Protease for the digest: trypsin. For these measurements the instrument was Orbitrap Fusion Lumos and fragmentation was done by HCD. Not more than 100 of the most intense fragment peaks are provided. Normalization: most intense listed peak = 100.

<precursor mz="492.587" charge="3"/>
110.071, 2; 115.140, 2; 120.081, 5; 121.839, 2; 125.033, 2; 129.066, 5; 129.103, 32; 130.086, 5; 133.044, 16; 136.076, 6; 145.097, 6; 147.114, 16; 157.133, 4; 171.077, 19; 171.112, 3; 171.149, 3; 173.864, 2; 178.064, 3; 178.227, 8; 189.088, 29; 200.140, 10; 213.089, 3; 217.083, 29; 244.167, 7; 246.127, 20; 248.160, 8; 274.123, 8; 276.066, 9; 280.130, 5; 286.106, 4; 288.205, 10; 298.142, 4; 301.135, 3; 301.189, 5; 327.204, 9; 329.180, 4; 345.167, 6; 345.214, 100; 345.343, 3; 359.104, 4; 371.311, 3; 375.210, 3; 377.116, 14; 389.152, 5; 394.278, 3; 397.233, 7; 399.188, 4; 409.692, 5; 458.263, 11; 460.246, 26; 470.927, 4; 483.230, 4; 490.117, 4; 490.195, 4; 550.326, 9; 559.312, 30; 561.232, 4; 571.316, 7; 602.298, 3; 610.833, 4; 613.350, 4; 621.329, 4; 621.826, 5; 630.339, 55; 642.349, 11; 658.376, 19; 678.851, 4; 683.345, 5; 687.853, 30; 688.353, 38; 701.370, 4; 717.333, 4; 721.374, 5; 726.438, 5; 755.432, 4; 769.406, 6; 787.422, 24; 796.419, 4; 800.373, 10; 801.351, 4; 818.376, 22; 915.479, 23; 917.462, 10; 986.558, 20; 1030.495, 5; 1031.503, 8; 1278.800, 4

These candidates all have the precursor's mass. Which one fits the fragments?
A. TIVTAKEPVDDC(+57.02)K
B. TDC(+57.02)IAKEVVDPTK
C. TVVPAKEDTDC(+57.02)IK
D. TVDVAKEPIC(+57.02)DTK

Final answer: B, TDC(+57.02)IAKEVVDPTK. b and y ions matched in the spectrum: 2 for A, 19 for B, 2 for C and 3 for D.

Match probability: 99%
Peak labels: 345.214 -> y3 | 630.339 -> y11^2 | 688.353 -> y12^2 13C | 129.103 -> y1-18 | 687.853 -> y12^2 | 559.312 -> y5 | 189.088 -> a2 | 217.083 -> b2 | 460.246 -> y4 | 787.422 -> y7 | 818.376 -> b7 | 246.127 -> int C(+57.02)I-28 | 986.558 -> y9 | 658.376 -> y6 | 147.114 -> y1 | 133.044 -> imm. C(cam) | 377.116 -> b3 | 458.263 -> y8^2 | 800.373 -> b7-18 | 200.140 -> int AK | 550.326 -> y10^2 | 276.066 -> int DC(+57.02) | 327.204 -> y3-18 | 248.160 -> y2 | 274.123 -> int C(+57.02)I | 345.167 -> b6^2 | 769.406 -> y7-18 | 621.826 -> y11-17^2 | 389.152 -> int DC(+57.02)I | 409.692 -> b7^2 | 130.086 -> y1-17 | 359.104 -> b3-18 | 801.351 -> b7-17 | 490.195 -> b4 | 678.851 -> y12-18^2 | 561.232 -> b5 | 621.329 -> y11-18^2 | 213.089 -> int DP